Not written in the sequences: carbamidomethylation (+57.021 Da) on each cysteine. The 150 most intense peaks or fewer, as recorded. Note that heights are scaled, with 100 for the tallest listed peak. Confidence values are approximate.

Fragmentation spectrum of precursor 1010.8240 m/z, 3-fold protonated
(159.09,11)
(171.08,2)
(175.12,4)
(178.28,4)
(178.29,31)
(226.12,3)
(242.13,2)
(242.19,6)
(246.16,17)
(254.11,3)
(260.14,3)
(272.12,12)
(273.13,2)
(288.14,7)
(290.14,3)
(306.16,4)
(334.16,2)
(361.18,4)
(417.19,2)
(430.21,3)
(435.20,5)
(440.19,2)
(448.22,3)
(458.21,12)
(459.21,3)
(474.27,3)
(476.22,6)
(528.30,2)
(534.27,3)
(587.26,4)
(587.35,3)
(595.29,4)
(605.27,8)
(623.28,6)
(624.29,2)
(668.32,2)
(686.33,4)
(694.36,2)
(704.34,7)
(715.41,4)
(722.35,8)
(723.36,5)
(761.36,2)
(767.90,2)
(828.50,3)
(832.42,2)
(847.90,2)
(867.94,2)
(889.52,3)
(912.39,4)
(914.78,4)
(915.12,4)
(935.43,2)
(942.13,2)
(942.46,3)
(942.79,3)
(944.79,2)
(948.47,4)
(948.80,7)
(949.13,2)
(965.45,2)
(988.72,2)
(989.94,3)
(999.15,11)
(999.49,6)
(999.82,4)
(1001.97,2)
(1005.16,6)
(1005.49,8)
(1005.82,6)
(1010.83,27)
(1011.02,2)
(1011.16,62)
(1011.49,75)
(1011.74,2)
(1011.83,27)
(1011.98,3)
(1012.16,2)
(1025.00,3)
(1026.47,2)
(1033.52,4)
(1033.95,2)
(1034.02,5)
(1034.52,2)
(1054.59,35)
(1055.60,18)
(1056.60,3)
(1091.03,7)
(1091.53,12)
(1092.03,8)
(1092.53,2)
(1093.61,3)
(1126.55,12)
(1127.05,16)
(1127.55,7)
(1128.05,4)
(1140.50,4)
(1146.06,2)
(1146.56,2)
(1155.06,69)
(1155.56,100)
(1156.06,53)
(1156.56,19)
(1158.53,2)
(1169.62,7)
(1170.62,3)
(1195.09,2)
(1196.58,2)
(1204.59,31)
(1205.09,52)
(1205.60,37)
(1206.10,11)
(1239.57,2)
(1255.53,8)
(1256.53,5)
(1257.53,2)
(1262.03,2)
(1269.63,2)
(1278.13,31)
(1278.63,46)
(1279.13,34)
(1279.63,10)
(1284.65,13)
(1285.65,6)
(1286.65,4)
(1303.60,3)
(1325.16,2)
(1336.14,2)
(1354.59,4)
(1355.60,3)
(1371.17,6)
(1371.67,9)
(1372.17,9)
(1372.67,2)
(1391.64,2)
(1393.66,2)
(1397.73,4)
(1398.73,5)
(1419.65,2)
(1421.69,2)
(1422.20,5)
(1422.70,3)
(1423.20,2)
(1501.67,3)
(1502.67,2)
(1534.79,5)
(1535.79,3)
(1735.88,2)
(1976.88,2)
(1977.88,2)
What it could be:
#1 STTWFVGADW(+31.99)LAEHIDDPEIQIIDAR - fairly high, 90%
Elemental formula: C136H200N34O45
Explained intensity: 84%
Cleavages seen: 22 of 25
Measured neutral mass: 3029.450 Da
Order not fixed by the main ion series: S1-T2, W10-L11, P18-E19
Ion assignments: y1 at 175.12 | y2 at 246.16 | y3 at 361.18 | y4 at 474.27 | y5 at 587.35 | y6 at 715.41 | y7 at 828.50 | y9 at 1054.59 | y10 at 1169.62 | y11 at 1284.65 | y12 at 1397.73 | y13 at 1534.79 | y13++ at 767.90 | y14++ at 832.42 | y15++ at 867.94 | y17++ at 1033.52 | y18++ at 1091.03 | y19++ at 1126.55 | y20++ at 1155.06 | y21++ at 1204.59 | y22++ at 1278.13 | y23++ at 1371.17 | y24++ at 1421.69 | b3 at 290.14 | b4 at 476.22 | b5 at 623.28 | b6 at 722.35 | b17 at 1976.88 | b20++ at 1158.53 | y17-NH3++ at 1025.00 | y20-H2O++ at 1146.06 | b2-H2O at 171.08 | b3-H2O at 272.12 | b4-H2O at 458.21 | b5-H2O at 605.27 | b6-H2O at 704.34 | b7-H2O at 761.36 | a4 at 448.22 | a5 at 595.29 | a6 at 694.36 | precursor-NH3+++ at 1005.16 | precursor+++ at 1010.83 | internal TW-CO at 260.14 | internal TW at 288.14 | internal WF-CO at 306.16 | internal WF at 334.16 | internal TWF-H2O at 417.19 | internal TWF at 435.20 | internal TWFV at 534.27 | imm. W at 159.09 | b3-H2O M+1 at 273.13 | b4-H2O M+1 at 459.21 | b5 M+1 at 624.29 | b6 M+1 at 723.36 | precursor-NH3+++ M+1 at 1005.49 | precursor-NH3+++ M+2 at 1005.82 | precursor+++ M+1 at 1011.16 | precursor+++ M+2 at 1011.49 | precursor+++ M+3 at 1011.83 | y17++ M+1 at 1034.02 | y17++ M+2 at 1034.52 | y9 M+1 at 1055.60 | y9 M+2 at 1056.60 | y18++ M+1 at 1091.53 | y18++ M+2 at 1092.03 | y18++ M+3 at 1092.53 | y19++ M+1 at 1127.05 | y19++ M+2 at 1127.55 | y19++ M+3 at 1128.05 | y20-H2O++ M+1 at 1146.56 | y20++ M+1 at 1155.56 | y20++ M+2 at 1156.06 | y20++ M+3 at 1156.56 | y10 M+1 at 1170.62 | y21++ M+1 at 1205.09 | y21++ M+2 at 1205.60 | y21++ M+3 at 1206.10 | y22++ M+1 at 1278.63 | y22++ M+2 at 1279.13 | y22++ M+3 at 1279.63 | y11 M+1 at 1285.65 | y11 M+2 at 1286.65 | y23++ M+1 at 1371.67 | y23++ M+2 at 1372.17 | y23++ M+3 at 1372.67 | y12 M+1 at 1398.73 | y24++ M+1 at 1422.20 | y24++ M+2 at 1422.70 | y24++ M+3 at 1423.20 | y13 M+1 at 1535.79 | b17 M+1 at 1977.88

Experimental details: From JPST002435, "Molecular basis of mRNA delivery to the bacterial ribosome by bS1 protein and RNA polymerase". Species: Escherichia coli. Sample details: fraction: peptide SEC fraction 7. Enzyme: trypsin. The spectra come from Orbitrap Fusion Lumos, and fragmentation was by HCD.